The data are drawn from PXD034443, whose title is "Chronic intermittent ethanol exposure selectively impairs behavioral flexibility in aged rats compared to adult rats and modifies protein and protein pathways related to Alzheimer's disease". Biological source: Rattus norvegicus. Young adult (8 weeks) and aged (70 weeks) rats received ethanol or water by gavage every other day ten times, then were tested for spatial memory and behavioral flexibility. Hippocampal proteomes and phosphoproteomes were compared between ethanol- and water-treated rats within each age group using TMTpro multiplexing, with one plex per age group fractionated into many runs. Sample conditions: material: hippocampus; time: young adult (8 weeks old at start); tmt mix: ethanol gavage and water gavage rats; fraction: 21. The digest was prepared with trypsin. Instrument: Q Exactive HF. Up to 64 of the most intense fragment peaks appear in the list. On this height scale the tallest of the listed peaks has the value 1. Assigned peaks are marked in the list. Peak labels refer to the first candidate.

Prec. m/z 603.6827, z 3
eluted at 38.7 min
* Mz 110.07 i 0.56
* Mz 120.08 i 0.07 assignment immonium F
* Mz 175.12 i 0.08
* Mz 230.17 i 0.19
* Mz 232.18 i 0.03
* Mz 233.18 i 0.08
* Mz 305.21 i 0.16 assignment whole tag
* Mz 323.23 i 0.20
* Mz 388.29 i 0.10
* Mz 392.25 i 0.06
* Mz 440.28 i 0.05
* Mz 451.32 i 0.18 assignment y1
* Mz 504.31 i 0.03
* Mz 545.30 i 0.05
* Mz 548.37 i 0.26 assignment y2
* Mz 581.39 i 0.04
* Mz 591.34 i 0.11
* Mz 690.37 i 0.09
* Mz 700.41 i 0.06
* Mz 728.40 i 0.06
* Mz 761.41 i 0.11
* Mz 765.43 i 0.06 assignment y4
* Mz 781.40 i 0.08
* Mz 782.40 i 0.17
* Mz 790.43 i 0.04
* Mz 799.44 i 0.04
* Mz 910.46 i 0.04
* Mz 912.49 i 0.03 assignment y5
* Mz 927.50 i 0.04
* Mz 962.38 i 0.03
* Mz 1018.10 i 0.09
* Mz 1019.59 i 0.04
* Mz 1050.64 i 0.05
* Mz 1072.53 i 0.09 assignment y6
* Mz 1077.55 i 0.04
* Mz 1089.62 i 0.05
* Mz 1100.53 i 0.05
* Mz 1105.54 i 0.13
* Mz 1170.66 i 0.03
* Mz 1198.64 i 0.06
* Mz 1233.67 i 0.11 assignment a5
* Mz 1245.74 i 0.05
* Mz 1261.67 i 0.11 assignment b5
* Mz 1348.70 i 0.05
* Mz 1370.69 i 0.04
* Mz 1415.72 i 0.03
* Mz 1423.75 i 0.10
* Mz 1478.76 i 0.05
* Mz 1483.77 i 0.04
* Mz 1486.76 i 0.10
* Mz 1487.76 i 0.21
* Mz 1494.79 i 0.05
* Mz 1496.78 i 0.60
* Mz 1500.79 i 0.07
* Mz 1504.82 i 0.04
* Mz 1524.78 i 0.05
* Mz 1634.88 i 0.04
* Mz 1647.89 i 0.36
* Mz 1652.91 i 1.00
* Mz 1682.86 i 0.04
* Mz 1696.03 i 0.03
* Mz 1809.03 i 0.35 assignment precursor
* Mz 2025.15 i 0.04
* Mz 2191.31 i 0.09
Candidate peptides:
1. (+304.21)-K(+304.21)C(+57.02)FGC(+57.02)PK(+304.21) (prob. 90%)
Calculated monoisotopic mass: 1808.0259 Da
Intensity explained: 19%
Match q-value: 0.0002
Precursor neutral mass: 1808.026 Da
Stretches of unproven order: G4-C5